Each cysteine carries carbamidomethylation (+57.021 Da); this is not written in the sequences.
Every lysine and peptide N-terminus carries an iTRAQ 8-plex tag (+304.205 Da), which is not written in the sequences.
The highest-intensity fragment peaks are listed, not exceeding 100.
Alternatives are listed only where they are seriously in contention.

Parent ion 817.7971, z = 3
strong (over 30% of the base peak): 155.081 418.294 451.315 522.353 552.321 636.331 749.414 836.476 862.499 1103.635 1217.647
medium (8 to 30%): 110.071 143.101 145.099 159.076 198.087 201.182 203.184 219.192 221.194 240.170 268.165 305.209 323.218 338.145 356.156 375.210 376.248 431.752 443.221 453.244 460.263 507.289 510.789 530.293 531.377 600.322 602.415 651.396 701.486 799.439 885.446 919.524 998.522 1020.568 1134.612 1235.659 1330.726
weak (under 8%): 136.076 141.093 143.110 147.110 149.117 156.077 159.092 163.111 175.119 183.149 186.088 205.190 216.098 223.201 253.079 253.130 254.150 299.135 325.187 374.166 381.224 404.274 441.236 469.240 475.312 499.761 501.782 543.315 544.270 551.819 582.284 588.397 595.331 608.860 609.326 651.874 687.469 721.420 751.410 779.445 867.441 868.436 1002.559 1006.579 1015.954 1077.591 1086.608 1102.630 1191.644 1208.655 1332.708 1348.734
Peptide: AMEILGTGGTIPGIGQEAK
Certainty: confident
Alternatives: -
Mods: only the fixed ones; Molecular formula: C93[13C]14H183N27[15N]2O33S; Theoretical neutral mass: 2450.3664 Da; Protein's organism: Penaeus vannamei
Assignments: 155.081 is internal PG, 159.076 is internal GT, 186.088 is internal GQ, 198.087 is internal GTG-H2O, 216.098 is internal GTG, 268.165 is internal IPG, 305.209 is cleaved tag, 325.187 is internal PGIG, 376.248 is b_1, 381.224 is y_4-H2O^2+, 451.315 is y_1, 453.244 is internal PGIGQ, 507.289 is b_2, 522.353 is y_2, 543.315 is y_8-H2O^2+, 552.321 is y_8^2+, 582.284 is internal PGIGQE, 608.860 is y_9^2+, 636.331 is b_3, 651.396 is y_3, 721.420 is a_4, 749.414 is b_4, 836.476 is y_5, 862.499 is b_5, 919.524 is b_6, 1002.559 is b_7-H2O, 1006.579 is y_7, 1020.568 is b_7, 1077.591 is b_8, 1086.608 is y_8-NH3, 1103.635 is y_8, 1134.612 is b_9, 1217.647 is b_10-H2O, 1235.659 is b_10, 1330.726 is b_11-H2O, 1348.734 is b_11

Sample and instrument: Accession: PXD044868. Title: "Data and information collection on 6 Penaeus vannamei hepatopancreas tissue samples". Taxonomy: Penaeus vannamei. Experimental condition: material: hepatopancreas; treatment: white spot syndrome virus infection; time: 12 h post infection. Cleaved with trypsin. Acquired on Q Exactive HF.